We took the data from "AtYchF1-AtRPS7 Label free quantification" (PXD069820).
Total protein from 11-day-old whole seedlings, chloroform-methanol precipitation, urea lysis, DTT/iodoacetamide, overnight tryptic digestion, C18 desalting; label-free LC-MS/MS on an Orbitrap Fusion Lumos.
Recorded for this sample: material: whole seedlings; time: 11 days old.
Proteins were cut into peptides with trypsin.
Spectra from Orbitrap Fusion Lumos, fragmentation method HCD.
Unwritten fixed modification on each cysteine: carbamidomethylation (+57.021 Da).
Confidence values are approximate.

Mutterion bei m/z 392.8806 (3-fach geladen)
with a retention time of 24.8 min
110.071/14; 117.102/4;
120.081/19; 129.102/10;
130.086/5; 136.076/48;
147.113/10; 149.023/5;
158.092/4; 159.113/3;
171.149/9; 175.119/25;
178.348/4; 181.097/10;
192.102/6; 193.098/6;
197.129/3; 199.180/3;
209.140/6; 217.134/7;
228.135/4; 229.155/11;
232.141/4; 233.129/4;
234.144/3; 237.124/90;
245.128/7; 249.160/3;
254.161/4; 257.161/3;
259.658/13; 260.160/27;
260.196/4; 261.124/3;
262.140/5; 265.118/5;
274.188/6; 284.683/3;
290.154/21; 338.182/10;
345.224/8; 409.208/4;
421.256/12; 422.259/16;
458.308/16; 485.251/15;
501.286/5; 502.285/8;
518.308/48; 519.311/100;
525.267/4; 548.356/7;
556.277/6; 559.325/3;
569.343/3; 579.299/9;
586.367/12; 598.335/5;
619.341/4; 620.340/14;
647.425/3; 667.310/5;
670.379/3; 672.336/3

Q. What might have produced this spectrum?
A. HRLGDLFYR
Certainty: 99%

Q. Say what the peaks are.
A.
136.076 → imm Y
175.119 → y1
290.154 → b5^2
120.081 → imm F
485.251 → y3
110.071 → imm H
338.182 → y2
579.299 → b5
598.335 → y4
158.092 → y1-NH3

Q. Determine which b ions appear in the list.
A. b5.

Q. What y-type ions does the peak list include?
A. y1, y2, y3 and y4.

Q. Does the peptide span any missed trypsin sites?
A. The chain stayed uncut after R2, which makes 1.